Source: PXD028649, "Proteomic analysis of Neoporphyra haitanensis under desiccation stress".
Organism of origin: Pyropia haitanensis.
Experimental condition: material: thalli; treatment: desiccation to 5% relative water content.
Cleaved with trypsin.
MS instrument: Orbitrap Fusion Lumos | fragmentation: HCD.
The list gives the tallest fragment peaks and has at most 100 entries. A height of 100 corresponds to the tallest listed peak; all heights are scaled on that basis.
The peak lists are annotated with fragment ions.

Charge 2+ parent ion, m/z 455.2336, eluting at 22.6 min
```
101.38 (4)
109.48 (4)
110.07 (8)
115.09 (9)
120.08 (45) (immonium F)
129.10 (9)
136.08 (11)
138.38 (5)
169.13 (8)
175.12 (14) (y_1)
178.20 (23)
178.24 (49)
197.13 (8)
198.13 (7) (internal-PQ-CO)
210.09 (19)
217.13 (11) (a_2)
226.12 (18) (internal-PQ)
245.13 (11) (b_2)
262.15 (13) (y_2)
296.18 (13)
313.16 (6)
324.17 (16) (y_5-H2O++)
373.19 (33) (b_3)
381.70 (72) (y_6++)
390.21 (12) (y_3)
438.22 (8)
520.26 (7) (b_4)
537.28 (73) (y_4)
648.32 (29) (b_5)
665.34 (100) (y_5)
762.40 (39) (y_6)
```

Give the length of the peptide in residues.
The peptide has 7 residues.

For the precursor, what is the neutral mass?
Result 908.453 Da; calc: (m/z − 1.00728) × 2.

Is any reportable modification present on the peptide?
No, there is none to report.

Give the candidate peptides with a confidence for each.
FPQFQSR (prob. 99%)

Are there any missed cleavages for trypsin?
No.

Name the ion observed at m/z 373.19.
m/z 373.19 is b_3: the first 3 residues (FPQ), charge 1+.

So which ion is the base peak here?
Ion y_5 is the peak at m/z 665.34: the last 5 residues (QFQSR), charge 1+.